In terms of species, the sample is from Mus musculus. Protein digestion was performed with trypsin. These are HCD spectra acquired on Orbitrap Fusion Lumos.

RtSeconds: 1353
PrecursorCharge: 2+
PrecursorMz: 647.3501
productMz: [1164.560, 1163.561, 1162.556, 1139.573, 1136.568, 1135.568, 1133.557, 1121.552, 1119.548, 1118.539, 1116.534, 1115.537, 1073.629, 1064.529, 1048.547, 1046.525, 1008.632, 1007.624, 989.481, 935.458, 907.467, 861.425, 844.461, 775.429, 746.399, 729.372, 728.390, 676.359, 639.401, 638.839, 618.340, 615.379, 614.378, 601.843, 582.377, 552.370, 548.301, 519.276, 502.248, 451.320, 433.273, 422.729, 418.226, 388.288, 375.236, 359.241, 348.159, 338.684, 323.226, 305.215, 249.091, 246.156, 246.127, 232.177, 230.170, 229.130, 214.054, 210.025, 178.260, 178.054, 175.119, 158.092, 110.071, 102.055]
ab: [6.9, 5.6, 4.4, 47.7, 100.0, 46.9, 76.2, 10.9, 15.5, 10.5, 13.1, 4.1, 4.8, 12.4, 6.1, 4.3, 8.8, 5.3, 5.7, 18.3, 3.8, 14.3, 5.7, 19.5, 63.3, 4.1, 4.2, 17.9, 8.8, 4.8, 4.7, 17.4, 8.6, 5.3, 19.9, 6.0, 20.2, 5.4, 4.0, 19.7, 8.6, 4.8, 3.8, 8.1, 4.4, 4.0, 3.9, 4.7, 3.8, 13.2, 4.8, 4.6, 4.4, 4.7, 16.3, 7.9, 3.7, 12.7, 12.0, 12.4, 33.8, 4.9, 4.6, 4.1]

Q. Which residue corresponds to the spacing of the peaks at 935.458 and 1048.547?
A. The gap comes to 113.089. The residue that fits is leucine or isoleucine (L/I), residue mass 113.084.

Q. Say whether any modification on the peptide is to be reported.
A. Reportable modification: yes; a TMTpro tag on the N-terminus and carbamidomethylation on C5.

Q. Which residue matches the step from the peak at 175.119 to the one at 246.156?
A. Taking the difference yields 71.037, in agreement with alanine (A), residue mass 71.037.

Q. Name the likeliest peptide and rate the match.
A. [TMTpro]-QDQVC[Carbamidomethyl]IAR [very strong]

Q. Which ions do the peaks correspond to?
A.
y1-NH3 158.092
y1 175.119
y2-NH3 229.130
y2 246.156
tag ion 305.215
y3 359.241
b1 433.273
y4-NH3 502.248
y4 519.276
b2 548.301
y5 618.340
prec-NH3++ 638.839
b3 676.359
y6-NH3 729.372
y6 746.399
b4 775.429
y7 861.425
a5 907.467
b5 935.458
b6 1048.547

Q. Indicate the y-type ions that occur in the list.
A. y1, y2, y3, y4, y5, y6 and y7.

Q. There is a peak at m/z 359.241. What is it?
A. m/z 359.241 = y3; the last 3 residues (IAR), charge 1+.